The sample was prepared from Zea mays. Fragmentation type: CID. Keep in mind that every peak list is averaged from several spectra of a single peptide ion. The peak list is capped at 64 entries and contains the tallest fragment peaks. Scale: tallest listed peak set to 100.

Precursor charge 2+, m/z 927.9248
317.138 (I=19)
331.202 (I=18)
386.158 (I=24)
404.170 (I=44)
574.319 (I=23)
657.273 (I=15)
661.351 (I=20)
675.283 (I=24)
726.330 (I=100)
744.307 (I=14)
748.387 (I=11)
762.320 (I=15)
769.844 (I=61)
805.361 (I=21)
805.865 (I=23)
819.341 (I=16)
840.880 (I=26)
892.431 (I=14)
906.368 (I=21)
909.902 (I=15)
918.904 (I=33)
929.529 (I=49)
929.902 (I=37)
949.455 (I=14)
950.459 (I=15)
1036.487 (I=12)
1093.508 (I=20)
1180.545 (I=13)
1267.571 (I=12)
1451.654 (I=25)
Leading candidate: SSAASPSSSGSGGSSSGSVGVR, 99%
PTMs: none
Chemical formula: C70H119N25O34
Calculated mass: 1853.8351 Da
Explained intensity: 87%
Bonds covered: 14 of 21
Residues the ladder does not order: P6-S7, G13-S14, G17-V19, G20-R22
Fragment assignments: b4 = 317.138, y3 = 331.202, b5-H2O = 386.158, b5 = 404.170, y6 = 574.319, b8-H2O = 657.273, y7 = 661.351, b8 = 675.283, y17²⁺ = 726.330, b9-H2O = 744.307, y8 = 748.387, b9 = 762.320, y18²⁺ = 769.844, y19²⁺ = 805.361, y19²⁺ M+1 = 805.865, b10 = 819.341, y20²⁺ = 840.880, y10 = 892.431, b11 = 906.368, prec-H2O²⁺ = 918.904, y11 = 949.455, y11 M+1 = 950.459, y12 = 1036.487, y13 = 1093.508, y14 = 1180.545, y15 = 1267.571, y17 = 1451.654